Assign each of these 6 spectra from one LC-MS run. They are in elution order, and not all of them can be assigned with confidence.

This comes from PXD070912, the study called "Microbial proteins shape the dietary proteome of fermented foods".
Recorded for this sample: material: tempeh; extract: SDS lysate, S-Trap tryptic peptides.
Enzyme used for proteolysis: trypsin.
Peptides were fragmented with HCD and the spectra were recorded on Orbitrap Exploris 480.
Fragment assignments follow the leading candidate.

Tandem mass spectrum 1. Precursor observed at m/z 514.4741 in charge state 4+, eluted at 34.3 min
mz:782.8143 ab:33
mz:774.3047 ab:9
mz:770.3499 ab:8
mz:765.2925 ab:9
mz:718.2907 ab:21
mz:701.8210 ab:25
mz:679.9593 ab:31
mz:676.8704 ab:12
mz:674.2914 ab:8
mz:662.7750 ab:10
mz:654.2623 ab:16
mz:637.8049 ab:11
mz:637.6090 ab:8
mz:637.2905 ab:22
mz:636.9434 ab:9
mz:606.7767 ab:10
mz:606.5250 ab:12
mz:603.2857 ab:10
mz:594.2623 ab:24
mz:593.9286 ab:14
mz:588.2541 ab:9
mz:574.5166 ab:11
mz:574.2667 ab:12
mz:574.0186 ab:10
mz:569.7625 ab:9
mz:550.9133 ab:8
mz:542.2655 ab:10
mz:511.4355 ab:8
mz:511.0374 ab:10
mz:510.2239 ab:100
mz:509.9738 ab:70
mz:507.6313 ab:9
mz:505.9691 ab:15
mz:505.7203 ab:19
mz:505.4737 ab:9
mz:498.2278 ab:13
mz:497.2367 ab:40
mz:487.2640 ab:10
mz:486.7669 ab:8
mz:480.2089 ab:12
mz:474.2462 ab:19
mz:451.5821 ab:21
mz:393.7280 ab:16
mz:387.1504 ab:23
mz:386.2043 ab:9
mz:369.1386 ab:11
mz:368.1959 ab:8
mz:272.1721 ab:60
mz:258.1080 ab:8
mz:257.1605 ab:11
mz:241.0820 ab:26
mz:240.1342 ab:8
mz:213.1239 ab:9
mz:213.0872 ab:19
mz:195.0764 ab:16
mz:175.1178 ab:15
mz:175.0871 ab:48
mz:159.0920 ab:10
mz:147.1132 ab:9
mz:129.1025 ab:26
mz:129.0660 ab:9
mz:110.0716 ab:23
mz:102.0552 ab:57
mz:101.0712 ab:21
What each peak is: none
Proposed peptide: unassigned

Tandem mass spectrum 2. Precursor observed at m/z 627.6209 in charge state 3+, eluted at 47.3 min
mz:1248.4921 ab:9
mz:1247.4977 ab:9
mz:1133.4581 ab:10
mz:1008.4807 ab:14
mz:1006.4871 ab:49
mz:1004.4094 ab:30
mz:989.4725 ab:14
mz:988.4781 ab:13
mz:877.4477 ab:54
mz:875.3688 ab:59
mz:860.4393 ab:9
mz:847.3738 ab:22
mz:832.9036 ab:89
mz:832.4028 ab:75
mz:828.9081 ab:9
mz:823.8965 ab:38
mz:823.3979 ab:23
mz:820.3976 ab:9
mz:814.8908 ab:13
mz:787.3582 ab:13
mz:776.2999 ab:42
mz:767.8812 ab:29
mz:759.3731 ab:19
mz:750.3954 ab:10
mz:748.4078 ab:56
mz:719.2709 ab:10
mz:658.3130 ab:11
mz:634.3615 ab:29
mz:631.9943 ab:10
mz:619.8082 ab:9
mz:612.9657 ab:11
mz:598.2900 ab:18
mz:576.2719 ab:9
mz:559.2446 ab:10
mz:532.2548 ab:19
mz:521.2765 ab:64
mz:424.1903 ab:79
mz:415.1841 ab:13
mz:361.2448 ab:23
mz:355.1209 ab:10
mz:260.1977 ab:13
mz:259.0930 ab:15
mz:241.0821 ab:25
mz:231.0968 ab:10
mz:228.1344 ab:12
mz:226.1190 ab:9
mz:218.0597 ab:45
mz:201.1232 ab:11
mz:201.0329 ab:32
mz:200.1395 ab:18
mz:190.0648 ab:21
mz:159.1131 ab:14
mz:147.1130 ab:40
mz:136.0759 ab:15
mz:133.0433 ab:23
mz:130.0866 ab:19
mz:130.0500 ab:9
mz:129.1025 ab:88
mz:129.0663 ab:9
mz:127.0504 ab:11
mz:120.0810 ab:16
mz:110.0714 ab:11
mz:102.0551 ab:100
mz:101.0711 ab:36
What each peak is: none
Proposed peptide: unidentified

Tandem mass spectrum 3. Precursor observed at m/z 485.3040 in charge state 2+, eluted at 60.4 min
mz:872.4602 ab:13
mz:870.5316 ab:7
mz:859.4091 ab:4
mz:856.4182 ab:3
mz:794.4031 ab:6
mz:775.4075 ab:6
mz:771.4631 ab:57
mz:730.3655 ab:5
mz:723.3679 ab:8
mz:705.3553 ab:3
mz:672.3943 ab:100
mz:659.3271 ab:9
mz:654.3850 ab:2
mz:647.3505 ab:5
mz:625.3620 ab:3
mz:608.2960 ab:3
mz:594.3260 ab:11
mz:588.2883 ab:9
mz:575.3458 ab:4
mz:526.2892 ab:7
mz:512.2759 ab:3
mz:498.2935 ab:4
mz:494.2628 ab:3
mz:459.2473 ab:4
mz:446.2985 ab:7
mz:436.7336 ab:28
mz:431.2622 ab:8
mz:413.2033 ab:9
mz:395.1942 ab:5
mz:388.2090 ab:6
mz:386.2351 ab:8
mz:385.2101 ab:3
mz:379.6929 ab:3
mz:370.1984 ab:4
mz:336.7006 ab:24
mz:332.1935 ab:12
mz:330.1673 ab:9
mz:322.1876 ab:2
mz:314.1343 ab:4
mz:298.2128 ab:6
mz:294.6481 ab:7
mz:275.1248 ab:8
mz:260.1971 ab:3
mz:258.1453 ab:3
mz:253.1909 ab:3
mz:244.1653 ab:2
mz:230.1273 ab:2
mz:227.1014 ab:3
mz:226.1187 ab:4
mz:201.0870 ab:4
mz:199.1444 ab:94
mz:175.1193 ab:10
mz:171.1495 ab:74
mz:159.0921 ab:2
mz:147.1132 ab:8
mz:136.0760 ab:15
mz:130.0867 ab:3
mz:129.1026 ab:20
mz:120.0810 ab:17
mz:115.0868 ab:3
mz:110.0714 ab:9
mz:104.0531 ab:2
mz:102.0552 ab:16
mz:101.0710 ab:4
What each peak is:
y1 147.1132
y2 260.1971
y4 446.2985
y5 575.3458
y6 672.3943
y6²⁺ 336.7006
y7 771.4631
y7²⁺ 386.2351
y8 870.5316
b2 199.1444
b3 298.2128
y1-H2O 129.1026
y1-NH3 130.0867
y6-H2O 654.3850
a2 171.1495
internal-PE 227.1014
internal-PES 314.1343
internal-VPES 413.2033
internal-PESVL 526.2892
immonium E 102.0552
Proposed peptide: VVVPESVLK
How sure: high, 95%
Also possible: nothing close
Probable co-eluting peptide: HHLAEAAEYVGQK (3+, m/z 484.91): b2 275.1248, y3 332.1935, b3 388.2090, y4 431.2622, b4 459.2473, b5 588.2883, y5 594.3260, b6 659.3271, y6 723.3679, b7 730.3655, y7 794.4031, b8 859.4091

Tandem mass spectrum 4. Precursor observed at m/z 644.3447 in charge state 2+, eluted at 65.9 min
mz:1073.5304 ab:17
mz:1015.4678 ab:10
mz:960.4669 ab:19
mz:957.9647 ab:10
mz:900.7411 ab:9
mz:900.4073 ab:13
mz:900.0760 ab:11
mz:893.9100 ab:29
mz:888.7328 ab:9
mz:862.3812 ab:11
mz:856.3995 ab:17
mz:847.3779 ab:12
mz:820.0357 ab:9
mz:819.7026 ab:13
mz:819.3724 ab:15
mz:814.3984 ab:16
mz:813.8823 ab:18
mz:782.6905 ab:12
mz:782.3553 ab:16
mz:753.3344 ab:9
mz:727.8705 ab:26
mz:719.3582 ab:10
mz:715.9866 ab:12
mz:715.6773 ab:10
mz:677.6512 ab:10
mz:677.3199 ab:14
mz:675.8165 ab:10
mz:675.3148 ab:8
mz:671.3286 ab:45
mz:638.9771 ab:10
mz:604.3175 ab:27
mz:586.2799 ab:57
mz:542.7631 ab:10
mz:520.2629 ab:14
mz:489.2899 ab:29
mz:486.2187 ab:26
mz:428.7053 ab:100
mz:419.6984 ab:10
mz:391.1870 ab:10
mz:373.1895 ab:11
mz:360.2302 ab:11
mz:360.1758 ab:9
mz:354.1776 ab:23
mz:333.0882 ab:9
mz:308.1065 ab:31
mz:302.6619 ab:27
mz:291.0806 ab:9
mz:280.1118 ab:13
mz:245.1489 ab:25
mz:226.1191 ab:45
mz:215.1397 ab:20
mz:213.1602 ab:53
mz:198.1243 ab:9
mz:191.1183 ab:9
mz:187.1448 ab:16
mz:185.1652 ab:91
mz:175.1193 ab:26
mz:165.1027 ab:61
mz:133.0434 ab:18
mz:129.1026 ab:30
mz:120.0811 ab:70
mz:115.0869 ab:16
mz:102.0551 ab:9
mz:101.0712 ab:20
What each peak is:
y7 847.3779
y8 960.4669
y9 1073.5304
b2 215.1397
a2 187.1448
immonium E 102.0551
Proposed peptide: TLILEEERVDA
How sure: low, 45%
Also possible: nothing close
Probable co-eluting peptide: LVFC(cam)PQQAEDDKC(cam)GDIGISIDHDDGTRR (5+, m/z 644.30): y1 175.1193, b2 213.1602, b3 360.2302, y4 489.2899, y5 604.3175, y7 856.3995

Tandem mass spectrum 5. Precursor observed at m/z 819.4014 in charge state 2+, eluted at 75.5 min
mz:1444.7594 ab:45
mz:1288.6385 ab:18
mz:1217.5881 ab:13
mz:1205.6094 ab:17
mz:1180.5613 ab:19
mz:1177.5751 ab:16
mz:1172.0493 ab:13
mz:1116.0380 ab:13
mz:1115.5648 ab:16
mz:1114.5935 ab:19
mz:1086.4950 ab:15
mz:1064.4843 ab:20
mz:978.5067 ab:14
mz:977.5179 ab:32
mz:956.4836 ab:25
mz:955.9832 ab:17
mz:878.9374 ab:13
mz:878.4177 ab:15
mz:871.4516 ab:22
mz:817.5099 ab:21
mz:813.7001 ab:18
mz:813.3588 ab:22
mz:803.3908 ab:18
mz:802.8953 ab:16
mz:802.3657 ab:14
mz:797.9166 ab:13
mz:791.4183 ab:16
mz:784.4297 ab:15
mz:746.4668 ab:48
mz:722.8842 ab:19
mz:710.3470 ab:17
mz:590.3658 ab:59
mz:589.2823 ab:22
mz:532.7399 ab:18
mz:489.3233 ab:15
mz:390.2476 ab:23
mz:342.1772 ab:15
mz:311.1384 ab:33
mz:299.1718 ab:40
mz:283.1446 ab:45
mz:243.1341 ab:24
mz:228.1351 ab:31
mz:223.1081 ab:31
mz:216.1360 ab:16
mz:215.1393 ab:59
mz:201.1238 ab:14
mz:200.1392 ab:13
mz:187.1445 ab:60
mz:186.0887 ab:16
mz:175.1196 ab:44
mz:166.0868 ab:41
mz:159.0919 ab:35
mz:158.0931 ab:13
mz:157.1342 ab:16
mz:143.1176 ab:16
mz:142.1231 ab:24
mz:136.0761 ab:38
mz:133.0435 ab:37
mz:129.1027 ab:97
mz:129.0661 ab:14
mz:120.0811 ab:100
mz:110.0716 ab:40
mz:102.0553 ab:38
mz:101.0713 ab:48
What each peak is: none
Proposed peptide: unknown

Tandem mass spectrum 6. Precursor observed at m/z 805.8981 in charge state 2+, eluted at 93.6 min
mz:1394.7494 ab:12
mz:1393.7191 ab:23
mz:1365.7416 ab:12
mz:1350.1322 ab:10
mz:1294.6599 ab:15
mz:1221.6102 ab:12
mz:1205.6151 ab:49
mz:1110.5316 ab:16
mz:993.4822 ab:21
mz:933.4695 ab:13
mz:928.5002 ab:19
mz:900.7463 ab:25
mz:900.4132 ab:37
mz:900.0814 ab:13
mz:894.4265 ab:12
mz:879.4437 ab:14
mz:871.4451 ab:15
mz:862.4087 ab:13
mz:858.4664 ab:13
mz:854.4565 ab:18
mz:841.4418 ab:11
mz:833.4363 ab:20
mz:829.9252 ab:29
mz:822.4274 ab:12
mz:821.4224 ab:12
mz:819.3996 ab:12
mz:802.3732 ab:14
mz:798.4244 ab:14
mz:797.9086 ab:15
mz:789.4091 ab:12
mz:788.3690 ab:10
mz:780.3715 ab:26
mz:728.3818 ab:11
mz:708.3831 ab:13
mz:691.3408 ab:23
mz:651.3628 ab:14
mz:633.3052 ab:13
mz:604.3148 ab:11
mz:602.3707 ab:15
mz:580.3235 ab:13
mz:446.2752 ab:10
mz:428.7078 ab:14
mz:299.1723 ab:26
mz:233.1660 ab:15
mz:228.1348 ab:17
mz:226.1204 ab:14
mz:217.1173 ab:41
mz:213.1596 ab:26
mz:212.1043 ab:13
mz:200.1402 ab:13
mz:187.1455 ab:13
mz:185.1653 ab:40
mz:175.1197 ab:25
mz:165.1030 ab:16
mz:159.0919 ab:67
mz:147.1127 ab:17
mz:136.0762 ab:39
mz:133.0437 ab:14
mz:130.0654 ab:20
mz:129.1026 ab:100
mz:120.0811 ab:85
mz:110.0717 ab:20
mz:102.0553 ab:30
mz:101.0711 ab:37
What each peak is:
y1 175.1197
y6 633.3052
y7 780.3715
y8 879.4437
y9 993.4822
y11 1221.6102
y8-NH3 862.4087
a2 233.1660
immonium E 102.0553
immonium F 120.0811
Proposed peptide: LFEDLNVFGNTDAR
How sure: moderate, 80%
Also possible: nothing close